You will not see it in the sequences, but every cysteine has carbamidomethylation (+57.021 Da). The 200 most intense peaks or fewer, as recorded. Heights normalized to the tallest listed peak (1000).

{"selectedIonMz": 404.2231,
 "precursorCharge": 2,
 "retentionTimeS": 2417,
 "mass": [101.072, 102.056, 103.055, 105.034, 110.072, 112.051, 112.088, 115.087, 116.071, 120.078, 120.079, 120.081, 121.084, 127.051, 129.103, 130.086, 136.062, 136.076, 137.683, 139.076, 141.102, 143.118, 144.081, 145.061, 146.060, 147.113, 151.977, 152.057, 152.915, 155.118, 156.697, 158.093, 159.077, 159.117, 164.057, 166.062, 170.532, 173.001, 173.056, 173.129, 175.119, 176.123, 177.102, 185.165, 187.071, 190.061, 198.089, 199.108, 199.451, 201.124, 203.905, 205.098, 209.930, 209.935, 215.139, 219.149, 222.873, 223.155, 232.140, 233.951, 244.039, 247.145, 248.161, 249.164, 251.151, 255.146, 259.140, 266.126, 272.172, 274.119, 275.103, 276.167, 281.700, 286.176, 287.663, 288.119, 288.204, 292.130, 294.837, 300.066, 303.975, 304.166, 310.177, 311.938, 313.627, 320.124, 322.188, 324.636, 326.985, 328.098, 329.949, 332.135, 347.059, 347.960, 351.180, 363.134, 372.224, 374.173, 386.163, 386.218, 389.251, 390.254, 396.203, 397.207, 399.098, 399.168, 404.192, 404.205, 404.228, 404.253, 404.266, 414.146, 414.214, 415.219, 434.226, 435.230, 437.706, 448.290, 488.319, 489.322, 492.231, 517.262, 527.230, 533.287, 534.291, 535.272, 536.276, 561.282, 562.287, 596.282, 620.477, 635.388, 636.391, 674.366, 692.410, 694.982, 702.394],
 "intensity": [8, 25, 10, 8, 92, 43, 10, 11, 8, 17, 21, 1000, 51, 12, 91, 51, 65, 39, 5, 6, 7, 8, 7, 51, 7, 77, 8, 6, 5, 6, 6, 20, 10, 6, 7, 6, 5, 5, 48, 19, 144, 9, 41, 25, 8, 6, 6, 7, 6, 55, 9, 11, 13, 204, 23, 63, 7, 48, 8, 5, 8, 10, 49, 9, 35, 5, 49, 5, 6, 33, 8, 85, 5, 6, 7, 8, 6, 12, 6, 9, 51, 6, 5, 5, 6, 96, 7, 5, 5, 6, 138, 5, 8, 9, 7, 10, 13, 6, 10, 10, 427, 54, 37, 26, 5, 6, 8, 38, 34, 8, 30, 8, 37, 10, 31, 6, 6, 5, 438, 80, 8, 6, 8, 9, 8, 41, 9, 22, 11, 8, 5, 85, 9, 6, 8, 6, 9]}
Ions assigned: y1 +R (175.119), y2 +T (276.167), y3 +L (389.251), y4 +V (488.319), y5 +F (635.388), y6 +G (692.410), b2 +DG (173.056), b3 +F (320.124), y1-NH3 (158.093), y2-NH3 (259.140), y3-NH3 (372.224), a2 (145.061), a3 (292.130), int GF-CO (177.102), int GF (205.098), int LT (215.139), int FV-CO (219.149), int FV (247.145), int GFV (304.166), immonium R-NH3 (112.088), immonium F (120.081), immonium F isotope (121.084), y1 isotope (176.123), y3 isotope (390.254), y4 isotope (489.322), y5 isotope (636.391)
Matches:
  DGFVLTR [high, 99%]
Chemical formula: C36H58N10O11
Matched intensity: 58%
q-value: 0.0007
Source protein: Spectrin beta chain (Sptbn4, Q8VIE5)
Residues: 92-98
Protein's organism: Mus musculus
Observed mass: 806.432 Da
Order not shown by the fragments: none

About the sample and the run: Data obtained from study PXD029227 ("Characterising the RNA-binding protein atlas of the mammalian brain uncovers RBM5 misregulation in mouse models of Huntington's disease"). Sample from Mus musculus. The sample: material: brain hemisphere dissociated cells; genotype: wild type (R6/2 littermate); treatment: UV cross-linked (254 nm); extract: oligo(dT) pull-down of RNA-bound peptides; method: Q Exactive HF, C18 nanoLC, DDA. Protease: trypsin. Fragmentation | HCD.